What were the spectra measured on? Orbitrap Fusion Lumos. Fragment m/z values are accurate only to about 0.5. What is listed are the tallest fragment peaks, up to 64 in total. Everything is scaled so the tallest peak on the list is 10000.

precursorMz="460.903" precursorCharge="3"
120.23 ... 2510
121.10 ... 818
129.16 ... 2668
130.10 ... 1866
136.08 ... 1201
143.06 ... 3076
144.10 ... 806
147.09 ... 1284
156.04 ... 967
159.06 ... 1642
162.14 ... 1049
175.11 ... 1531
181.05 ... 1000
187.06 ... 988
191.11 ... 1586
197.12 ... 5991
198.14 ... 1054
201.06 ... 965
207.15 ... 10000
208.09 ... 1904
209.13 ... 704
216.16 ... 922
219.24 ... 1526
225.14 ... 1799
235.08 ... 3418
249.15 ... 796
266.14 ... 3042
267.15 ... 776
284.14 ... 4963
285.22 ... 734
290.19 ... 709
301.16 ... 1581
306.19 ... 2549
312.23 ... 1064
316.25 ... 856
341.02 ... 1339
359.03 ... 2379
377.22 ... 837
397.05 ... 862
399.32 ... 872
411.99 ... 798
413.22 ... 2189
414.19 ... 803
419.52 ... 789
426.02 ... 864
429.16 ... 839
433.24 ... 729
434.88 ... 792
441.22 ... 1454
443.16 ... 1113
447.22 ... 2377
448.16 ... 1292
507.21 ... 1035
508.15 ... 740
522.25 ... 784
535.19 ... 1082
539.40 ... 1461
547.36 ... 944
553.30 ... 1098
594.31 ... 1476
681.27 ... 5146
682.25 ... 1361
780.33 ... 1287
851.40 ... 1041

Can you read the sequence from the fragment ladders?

The precursor at m/z 460.903 with charge 3+ has a neutral mass of 1379.687 Da.

With water plus a proton (19.018) as the starting point, the y ladder from the C-terminus reads:
y1 147.09: +128.07 = K/Q
y2 284.14: +137.05 = H
y3 447.22: +163.08 = Y
y4 594.31: +147.09 = F
y5 681.27: +86.96 = S
y6 780.33: +99.06 = V
y7 851.40: +71.07 = A
MH+ - last y ion: 529.29 = a gap, left open

b series, read from the N-terminus, beginning at a proton (1.007):
b2 225.14: +224.13 = possibly H + S (order not shown)
b3 312.23: +87.09 = S

From b 312.23, y 851.40 and the neutral mass: 218.07 = possibly A + F, or A + M(+15.99), or C + D, or M + S (order not shown)

Sequence with mass gaps: (224.13 Da)S(218.07 Da)AVSFYH(K/Q).

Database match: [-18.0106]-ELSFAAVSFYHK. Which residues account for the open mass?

224.13 = [-18.0106]-EL (calculated 224.116)
218.07 = FA (calculated 218.106)
The peptide's calculated mass is 1379.687 Da.

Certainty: secure, 99%
Ion assignments: imm(Y) at 136.08; y2(2+) at 143.06; y1 at 147.09; a2 at 197.12; b2-H2O at 207.15; b2 at 225.14; y2-H2O at 266.14; y2 at 284.14; b6(2+) at 301.16; b3 at 312.23; b4-H2O at 441.22; y3 at 447.22; y9(2+) at 535.19; y4 at 594.31; y5 at 681.27; y5 iso1 at 682.25; y6 at 780.33; y7 at 851.40